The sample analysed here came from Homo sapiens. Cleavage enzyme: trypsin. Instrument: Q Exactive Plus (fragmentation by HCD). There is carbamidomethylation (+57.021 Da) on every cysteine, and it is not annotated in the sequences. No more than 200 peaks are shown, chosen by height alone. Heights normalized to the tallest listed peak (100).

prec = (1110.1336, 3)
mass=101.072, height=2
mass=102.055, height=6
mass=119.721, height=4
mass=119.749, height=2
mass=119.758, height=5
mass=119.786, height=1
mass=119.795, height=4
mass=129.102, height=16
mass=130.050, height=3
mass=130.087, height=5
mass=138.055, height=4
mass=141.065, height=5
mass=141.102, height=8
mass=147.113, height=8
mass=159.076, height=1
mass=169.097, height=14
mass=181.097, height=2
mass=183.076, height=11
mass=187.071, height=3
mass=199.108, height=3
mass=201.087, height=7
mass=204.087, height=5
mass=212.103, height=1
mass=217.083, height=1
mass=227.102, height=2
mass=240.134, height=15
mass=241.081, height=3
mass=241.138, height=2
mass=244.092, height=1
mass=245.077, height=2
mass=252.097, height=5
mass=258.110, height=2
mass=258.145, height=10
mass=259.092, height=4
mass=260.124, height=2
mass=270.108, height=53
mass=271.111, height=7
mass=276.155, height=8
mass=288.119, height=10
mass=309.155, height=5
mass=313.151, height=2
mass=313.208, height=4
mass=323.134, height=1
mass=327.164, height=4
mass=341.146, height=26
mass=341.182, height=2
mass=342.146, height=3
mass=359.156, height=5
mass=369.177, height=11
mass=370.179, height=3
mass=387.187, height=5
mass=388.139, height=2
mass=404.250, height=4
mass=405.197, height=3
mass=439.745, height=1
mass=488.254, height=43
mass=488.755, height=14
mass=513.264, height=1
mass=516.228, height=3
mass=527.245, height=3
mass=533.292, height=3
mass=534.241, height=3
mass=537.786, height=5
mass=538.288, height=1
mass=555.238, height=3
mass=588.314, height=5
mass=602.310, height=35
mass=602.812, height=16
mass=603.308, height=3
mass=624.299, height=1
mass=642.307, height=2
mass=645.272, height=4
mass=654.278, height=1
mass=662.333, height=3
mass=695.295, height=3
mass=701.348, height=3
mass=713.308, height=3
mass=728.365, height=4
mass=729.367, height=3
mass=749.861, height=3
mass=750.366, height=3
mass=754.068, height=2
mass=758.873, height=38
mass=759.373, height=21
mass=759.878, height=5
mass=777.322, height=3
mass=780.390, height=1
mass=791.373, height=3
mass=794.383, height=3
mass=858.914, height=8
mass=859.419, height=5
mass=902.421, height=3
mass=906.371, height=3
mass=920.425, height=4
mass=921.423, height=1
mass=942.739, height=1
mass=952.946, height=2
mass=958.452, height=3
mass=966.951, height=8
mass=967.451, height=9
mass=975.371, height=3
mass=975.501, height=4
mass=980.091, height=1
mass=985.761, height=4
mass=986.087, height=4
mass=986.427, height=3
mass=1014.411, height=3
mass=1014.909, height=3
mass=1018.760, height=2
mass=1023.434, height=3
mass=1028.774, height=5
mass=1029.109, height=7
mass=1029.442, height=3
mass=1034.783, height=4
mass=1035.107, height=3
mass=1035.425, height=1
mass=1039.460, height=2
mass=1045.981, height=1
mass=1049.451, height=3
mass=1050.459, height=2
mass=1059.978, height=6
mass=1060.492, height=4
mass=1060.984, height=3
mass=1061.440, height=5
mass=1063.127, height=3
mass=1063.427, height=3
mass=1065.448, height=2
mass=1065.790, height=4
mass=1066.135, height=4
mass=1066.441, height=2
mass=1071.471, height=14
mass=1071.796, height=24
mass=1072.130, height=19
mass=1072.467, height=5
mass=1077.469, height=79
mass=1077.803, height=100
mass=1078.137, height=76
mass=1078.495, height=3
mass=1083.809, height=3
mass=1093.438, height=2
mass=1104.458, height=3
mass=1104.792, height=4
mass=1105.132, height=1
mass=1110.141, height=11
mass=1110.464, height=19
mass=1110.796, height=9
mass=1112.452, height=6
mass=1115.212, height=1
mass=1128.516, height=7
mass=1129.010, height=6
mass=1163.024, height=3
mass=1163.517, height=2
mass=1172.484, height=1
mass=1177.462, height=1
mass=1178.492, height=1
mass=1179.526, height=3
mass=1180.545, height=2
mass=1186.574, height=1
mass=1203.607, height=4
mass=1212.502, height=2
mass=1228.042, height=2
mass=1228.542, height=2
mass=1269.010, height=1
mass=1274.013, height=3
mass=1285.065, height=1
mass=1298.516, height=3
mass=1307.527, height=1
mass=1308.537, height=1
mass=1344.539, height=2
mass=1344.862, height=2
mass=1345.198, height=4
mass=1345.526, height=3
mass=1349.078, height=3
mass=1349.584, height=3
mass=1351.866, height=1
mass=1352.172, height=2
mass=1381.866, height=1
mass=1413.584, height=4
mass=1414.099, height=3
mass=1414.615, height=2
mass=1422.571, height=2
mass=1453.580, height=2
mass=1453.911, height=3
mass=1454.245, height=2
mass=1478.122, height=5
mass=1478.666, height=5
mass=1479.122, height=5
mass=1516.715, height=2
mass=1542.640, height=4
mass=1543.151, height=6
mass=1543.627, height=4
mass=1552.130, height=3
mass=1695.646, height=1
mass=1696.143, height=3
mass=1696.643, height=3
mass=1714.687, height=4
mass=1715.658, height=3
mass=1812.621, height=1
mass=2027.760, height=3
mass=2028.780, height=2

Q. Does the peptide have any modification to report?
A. Yes. To report: phosphorylation on S20.

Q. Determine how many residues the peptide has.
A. Residue count: 27.

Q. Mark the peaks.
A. immonium E = 102.055 | y1-18 = 129.102 | y1-17 = 130.087 | int TG-18 = 141.065 | y1 = 147.113 | int TG = 159.076 | int PT-18 = 181.097 | int AE-18 = 183.076 | int DA = 187.071 | int PT = 199.108 | int AE = 201.087 | int TD = 217.083 | int EP = 227.102 | int EE-18 = 241.081 | int EN = 244.092 | y2-18 = 258.145 | int EE = 259.092 | int TDA-18 = 270.108 | int TDA-18 isotope = 271.111 | y2 = 276.155 | int TDA = 288.119 | b2 = 313.208 | y5-18^2 = 323.134 | y3-18 = 387.187 | y3 = 405.197 | b8^2 = 488.254 | b8^2 isotope = 488.755 | y4-18 = 516.228 | y4 = 534.241 | b9^2 = 537.786 | b9^2 isotope = 538.288 | b10^2 = 602.310 | b10^2 isotope = 602.812 | b10^2 2nd isotope = 603.308 | y5-18 = 645.272 | b12^2 = 701.348 | b13-18^2 = 749.861 | b13-18^2 isotope = 750.366 | b13^2 = 758.873 | b13^2 isotope = 759.373 | b13^2 2nd isotope = 759.878 | y6 = 777.322 | b14^2 = 794.383 | b15^2 = 858.914 | b15^2 isotope = 859.419 | b16^2 = 902.421 | y7 = 906.371 | b17-17^2 = 958.452 | b17^2 = 966.951 | b17^2 isotope = 967.451 | y8-98 = 975.371 | b8 = 975.501 | y17-98^2 = 1014.411 | y17-98^2 isotope = 1014.909 | b18^2 = 1059.978 | p-98^3 = 1077.469 | p-98^3 isotope = 1077.803 | p-98^3 2nd isotope = 1078.137 | p-17^3 = 1104.458 | p-17^3 isotope = 1104.792 | p-17^3 2nd isotope = 1105.132 | y9-98 = 1112.452 | b19^2 = 1128.516 | b19^2 isotope = 1129.010 | b20-98^2 = 1163.024 | b20-98^2 isotope = 1163.517 | y19^2 = 1177.462 | b10-17 = 1186.574 | b10 = 1203.607 | y10-98 = 1298.516 | b23-98^2 = 1349.078 | b23-98^2 isotope = 1349.584 | b24-18^2 = 1453.580 | b25-98^2 = 1478.122 | b13 = 1516.715 | b26-98^2 = 1542.640 | b26-98^2 isotope = 1543.151 | y14-98 = 1714.687 | y14 = 1812.621

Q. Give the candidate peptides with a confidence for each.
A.
1) RREFITGDVEPTDAESEWHS[Phospho]ENEEEEK, probability 0.99

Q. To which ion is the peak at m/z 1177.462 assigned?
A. Peak at m/z 1177.462, assigned y19^2: the last 19 residues (VEPTDAESEWHSENEEEEK), charge 2+.